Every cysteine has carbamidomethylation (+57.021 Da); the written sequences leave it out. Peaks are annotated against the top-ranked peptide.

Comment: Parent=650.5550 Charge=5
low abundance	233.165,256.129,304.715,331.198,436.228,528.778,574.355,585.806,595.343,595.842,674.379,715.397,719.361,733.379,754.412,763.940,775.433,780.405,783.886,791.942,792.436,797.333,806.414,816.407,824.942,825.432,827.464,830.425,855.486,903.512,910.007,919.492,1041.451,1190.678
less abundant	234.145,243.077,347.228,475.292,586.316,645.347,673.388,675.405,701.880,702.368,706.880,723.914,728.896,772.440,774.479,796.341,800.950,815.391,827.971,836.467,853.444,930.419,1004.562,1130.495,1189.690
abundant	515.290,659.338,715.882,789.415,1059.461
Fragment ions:
m/z 234.145: y2 +SK
m/z 347.228: y3 +L
m/z 475.292: y4 +Q
m/z 574.355: y5 +V
m/z 675.405: y6 +T
m/z 774.479: y7 +V
m/z 903.512: y8 +E
m/z 1004.562: y9 +T
m/z 1189.690: y11 +GK
m/z 595.343: y11^2
m/z 673.388: y13^2 +GV
m/z 723.914: y14^2 +T
m/z 772.440: y15^2 +P
m/z 515.290: y15^3
m/z 800.950: y16^2 +G
m/z 836.467: y17^2 +A
m/z 910.007: y18^2 +F
m/z 436.228: b5
m/z 830.425: b8 +EHK
m/z 585.806: b12^2
m/z 659.338: b13^2 +F
m/z 715.882: b14^2 +L
m/z 789.415: b15^2 +F
m/z 824.942: b16^2 +A
m/z 853.444: b17^2 +G
m/z 715.397: y14-NH3^2
m/z 791.942: y16-H2O^2
m/z 792.436: y16-NH3^2
m/z 827.464: y17-H2O^2
m/z 706.880: b14-H2O^2
m/z 780.405: b15-H2O^2
m/z 256.129: int GPT
m/z 595.842: y11^2 isotope
m/z 827.971: y17-H2O^2 isotope
Ranking: {"AGLGHEHKPVGSFLFAGPTGVGKTEVTVQLSK": "99%"}
PTMs: none; Monoisotopic mass: 3247.7353 Da; Precursor mass error: +1.0 ppm; Matched intensity: 61%; Bonds covered: 19 of 31; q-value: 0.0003; Measured neutral mass: 3247.739 Da; Residues whose order the peaks leave open: A1-H5, E6-K8, P9-S12, G20-V21, G22-K23, S31-K32

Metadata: Proteins were digested with trypsin. Acquisition: HCD on Q Exactive.